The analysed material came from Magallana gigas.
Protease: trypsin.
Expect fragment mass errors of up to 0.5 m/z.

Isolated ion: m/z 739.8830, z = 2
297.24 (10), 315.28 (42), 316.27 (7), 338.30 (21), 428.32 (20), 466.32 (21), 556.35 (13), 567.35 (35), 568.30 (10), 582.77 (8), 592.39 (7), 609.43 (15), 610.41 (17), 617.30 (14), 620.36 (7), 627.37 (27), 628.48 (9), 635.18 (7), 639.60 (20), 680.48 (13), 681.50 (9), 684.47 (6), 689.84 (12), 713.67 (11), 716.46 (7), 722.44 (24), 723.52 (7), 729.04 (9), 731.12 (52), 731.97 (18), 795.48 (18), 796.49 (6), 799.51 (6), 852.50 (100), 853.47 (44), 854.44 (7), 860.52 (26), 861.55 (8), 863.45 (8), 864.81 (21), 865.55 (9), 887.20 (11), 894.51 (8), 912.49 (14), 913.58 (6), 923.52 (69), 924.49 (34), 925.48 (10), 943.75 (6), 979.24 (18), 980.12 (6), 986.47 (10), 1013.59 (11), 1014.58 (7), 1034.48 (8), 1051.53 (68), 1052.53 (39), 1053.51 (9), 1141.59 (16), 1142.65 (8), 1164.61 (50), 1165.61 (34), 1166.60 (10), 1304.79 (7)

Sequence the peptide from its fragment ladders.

The precursor appears at m/z 739.8830 with charge 2+; its neutral mass is 1477.751 Da.

y series from the C-terminal end, starting value H2O + H+ (19.018):
y2 338.30: +319.28 = tentatively R + Y, order unknown
y3 466.32: +128.02 = K/Q
y4 567.35: +101.03 = T
y5 680.48: +113.13 = L/I
y6 795.48: +115.00 = D
y7 852.50: +57.02 = G
y8 923.52: +71.02 = A
y9 1051.53: +128.01 = K/Q
y10 1164.61: +113.08 = L/I
Step from the last y ion to MH+: 314.15 = tentatively K/Q + W, order unknown

The b ladder begins at 1.007 (a proton) and is read from the N-terminus:
b? 315.28: +314.27 = tentatively K/Q + W, order unknown
b? 428.32: +113.04 = L/I
b? 556.35: +128.03 = K/Q
b? 627.37: +71.02 = A
b? 684.47: +57.10 = G
b? 799.51: +115.04 = D
b? 912.49: +112.98 = L/I
b? 1013.59: +101.10 = T
b? 1141.59: +128.00 = K/Q
b? 1304.79: +163.20 = Y
Mass difference, last b ion to MH+ minus H2O: 155.96 = R

Partial sequence: (314.27 Da)L(K/Q)AGDLT(K/Q)YR. Leu and Ile weigh the same, so both are written L.

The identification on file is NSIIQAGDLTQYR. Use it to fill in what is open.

314.27: NSI, 314.159 by calculation
Whole peptide: calculated 1477.753 Da, measured 1477.751.

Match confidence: secure, 99%
Interpreted peaks: b3-H2O at 297.24; b3 at 315.28; y2 at 338.30; b4 at 428.32; y3 at 466.32; b5 at 556.35; y4 at 567.35; y4 M+1 at 568.30; y10^2 at 582.77; b6-H2O at 609.43; b6-NH3 at 610.41; b6 at 627.37; b6 M+1 at 628.48; y11^2 at 639.60; y5 at 680.48; b7 at 684.47; precursor-H2O^2 at 731.12; y6 at 795.48; y6 M+1 at 796.49; b8 at 799.51; y7 at 852.50; y7 M+1 at 853.47; b9-H2O at 894.51; b9 at 912.49; b9 M+1 at 913.58; y8 at 923.52; y8 M+1 at 924.49; b10 at 1013.59; b10 M+1 at 1014.58; y9-NH3 at 1034.48; y9 at 1051.53; y9 M+1 at 1052.53; b11 at 1141.59; b11 M+1 at 1142.65; y10 at 1164.61; y10 M+1 at 1165.61; b12 at 1304.79